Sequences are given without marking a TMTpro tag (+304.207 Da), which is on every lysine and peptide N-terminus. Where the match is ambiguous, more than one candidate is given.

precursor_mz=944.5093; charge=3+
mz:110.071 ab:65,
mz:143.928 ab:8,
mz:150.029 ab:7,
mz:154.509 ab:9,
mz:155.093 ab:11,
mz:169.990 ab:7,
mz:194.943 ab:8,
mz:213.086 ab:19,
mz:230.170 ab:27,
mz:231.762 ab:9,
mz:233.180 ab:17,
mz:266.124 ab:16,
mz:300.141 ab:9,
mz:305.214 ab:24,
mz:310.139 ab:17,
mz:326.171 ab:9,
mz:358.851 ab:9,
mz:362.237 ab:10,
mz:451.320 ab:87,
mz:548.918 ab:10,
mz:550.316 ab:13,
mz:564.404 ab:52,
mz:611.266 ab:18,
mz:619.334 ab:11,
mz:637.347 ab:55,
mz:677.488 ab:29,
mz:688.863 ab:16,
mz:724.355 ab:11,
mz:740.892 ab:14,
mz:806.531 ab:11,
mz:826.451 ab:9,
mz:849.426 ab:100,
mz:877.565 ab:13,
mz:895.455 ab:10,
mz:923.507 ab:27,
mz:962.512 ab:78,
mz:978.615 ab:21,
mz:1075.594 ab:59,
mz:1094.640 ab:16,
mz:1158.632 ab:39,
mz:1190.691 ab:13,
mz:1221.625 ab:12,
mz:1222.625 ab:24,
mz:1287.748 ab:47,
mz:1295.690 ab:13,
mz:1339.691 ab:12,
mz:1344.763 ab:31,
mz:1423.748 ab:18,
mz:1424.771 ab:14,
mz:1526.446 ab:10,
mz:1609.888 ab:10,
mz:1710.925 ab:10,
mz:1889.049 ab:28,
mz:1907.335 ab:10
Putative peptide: GSTSPDLLM[Oxidation]HQGPPDTAEIIK
Estimated probability: 0.99
Modified residues: oxidation on M9 | Formula: C111[13C]14H205N27[15N]4O40S | Bonds covered: 16 of 20 | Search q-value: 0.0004 | Observed mass: 2830.506 Da | Order not fixed by the main ion series: S2-T3, P5-D6, H10-Q11, P14-D15
What each peak is: imm(H) 110.07, internal PD 213.09, internal HQ 266.12, intact tag 305.21, internal PPD 310.14, internal PDL 326.17, b1 362.24, y1 451.32, b3 550.32, y2 564.40, internal PPDTAE 611.27, b4-H2O 619.33, b4 637.35, y3 677.49, y4 806.53, b6 849.43, y5 877.57, b7 962.51, y6 978.62, b8 1075.59, b9-CH4SO 1158.63, y8 1190.69, b9 1222.63, y9 1287.75, b10-CH4SO 1295.69, y10 1344.76, b11-CH4SO 1423.75, y12 1609.89

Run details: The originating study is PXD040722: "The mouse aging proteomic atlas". This one is from Mus musculus. Conditions of this sample: strain: C57BL/6J; genotype: wild type; mixed in run: ages 6, 15, 24 and 30 months. For digestion, trypsin was used. The experiment used Orbitrap Fusion Lumos as its mass spectrometer.